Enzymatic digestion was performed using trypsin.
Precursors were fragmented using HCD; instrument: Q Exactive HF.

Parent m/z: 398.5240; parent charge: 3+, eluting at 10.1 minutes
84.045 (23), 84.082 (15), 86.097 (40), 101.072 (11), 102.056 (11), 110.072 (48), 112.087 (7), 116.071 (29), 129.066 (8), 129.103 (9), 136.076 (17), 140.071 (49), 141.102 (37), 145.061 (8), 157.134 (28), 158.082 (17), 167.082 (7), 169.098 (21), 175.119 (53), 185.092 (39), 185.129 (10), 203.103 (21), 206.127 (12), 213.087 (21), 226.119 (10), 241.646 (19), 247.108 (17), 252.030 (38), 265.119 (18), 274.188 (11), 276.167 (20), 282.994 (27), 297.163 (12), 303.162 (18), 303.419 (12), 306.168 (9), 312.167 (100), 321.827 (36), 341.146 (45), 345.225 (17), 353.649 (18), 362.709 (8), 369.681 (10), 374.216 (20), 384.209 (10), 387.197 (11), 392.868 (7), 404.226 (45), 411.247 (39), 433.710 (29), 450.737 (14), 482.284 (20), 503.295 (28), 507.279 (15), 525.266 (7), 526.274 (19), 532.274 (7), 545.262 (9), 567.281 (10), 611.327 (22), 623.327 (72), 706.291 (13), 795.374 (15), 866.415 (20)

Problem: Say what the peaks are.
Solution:
imm E-H2O 84.045
a1 102.056
imm H 110.072
imm R-NH3 112.087
y1 175.119
a2 203.103
y3 2+ 206.127
b2-H2O 213.087
int PAG 226.119
y2 274.188
y5-H2O 2+ 303.162
y5 2+ 312.167
y9 3+ 321.827
int PAGD 341.146
y6 2+ 369.681
y3 411.247
y8 2+ 433.710
y4 526.274
y5 623.327
y7 795.374
y8 866.415

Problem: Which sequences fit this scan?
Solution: ETPAGDPDHVR
Estimated confidence: 0.99